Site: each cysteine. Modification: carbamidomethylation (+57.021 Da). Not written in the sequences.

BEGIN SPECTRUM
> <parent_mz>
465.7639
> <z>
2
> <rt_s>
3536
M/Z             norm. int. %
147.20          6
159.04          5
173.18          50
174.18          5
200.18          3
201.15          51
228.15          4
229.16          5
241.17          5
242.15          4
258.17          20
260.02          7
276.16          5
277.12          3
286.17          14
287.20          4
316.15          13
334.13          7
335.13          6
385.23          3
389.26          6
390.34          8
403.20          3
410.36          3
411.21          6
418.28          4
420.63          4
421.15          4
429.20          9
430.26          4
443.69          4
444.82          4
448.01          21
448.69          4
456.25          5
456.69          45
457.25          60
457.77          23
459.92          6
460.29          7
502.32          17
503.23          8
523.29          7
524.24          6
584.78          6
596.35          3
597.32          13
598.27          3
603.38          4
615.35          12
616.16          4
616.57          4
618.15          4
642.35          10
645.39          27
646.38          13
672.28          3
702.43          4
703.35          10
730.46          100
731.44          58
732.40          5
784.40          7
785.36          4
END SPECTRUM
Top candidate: SLDLNQIK - secure, 99%
Modified residues: none | Chemical formula: C40H71N11O14 | Bond coverage: 4 of 7 | Protein's organism: Prymnesium parvum | Order not fixed by the main ion series: S1-L2, N5-I7
Peak annotations:
* 147.20 = y1
* 173.18 = a2
* 201.15 = b2
* 316.15 = b3
* 411.21 = b4-18
* 429.20 = b4
* 456.69 = parent-18(2+)
* 502.32 = y4
* 597.32 = y5-18
* 615.35 = y5
* 616.16 = y5 isotope
* 730.46 = y6
* 731.44 = y6 isotope
* 784.40 = b7
* 785.36 = b7 isotope

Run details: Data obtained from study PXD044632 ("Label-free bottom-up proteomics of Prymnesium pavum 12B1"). Sample organism: Prymnesium parvum. Experimental condition: strain: 12B1; material: lyophilized cell pellet; extract: tryptic peptides (urea/SDS lysate). Proteins were digested with trypsin. These are CID spectra acquired on Orbitrap Fusion. Fragment masses are of low resolution, good to about 0.5 m/z.